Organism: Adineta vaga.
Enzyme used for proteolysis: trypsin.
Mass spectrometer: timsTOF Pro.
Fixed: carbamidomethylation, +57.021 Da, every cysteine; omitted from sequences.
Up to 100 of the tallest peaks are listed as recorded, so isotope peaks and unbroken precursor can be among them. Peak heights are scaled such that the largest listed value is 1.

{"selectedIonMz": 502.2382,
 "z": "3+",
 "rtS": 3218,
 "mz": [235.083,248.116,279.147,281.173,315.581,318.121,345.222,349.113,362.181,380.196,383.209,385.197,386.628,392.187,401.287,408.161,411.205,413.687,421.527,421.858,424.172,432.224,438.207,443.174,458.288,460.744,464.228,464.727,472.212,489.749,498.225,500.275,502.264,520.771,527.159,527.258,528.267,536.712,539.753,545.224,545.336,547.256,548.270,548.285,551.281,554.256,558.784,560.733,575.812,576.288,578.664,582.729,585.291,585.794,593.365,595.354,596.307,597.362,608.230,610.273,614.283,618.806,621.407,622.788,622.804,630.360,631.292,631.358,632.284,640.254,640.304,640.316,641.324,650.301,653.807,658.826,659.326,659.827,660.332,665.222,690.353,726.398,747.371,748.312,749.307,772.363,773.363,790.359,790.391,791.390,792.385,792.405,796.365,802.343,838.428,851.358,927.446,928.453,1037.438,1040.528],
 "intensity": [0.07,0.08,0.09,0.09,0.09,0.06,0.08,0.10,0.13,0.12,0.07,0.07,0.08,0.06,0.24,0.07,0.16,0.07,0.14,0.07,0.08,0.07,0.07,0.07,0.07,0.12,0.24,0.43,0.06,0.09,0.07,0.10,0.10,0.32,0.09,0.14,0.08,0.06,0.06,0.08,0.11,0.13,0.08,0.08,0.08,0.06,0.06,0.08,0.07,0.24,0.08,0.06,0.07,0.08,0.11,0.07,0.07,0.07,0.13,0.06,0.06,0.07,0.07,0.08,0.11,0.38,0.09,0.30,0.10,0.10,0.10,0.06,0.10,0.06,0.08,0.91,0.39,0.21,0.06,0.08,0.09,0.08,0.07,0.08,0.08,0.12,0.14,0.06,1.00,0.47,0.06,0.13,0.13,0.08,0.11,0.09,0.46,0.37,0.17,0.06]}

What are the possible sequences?
GMFEIHCNDLIR
Estimated probability: 0.99

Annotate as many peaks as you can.
y6 790.39; y10^2+ 658.83; y6 iso1 791.39; y7 927.45; y10^2+ iso1 659.33; y5 630.36; y7 iso1 928.45; y8^2+ 520.77; y5 iso1 631.36; y7^2+ 464.23; y3 401.29; y9-18^2+ 576.29; y10^2+ iso2 659.83; y6-17 773.36; internal EIH-18 362.18; internal EIH 380.20; y9^2+ iso1 585.79; internal MFE 408.16; y9^2+ 585.29; y8 1040.53; y10^2+ iso3 660.33

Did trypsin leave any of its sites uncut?
Missed cleavages: none.

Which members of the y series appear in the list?
y3, y5, y6, y7, y8, y9 and y10.

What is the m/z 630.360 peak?
Ion y5 is the peak at m/z 630.360: the last 5 residues (NDLIR), charge 1+.

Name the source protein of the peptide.
Dynein axonemal heavy chain 7 (EDS130_LOCUS5955, A0A813U8H9, Adineta ricciae), residues 538 to 549; the same sequence is also encoded elsewhere (other genes: 11).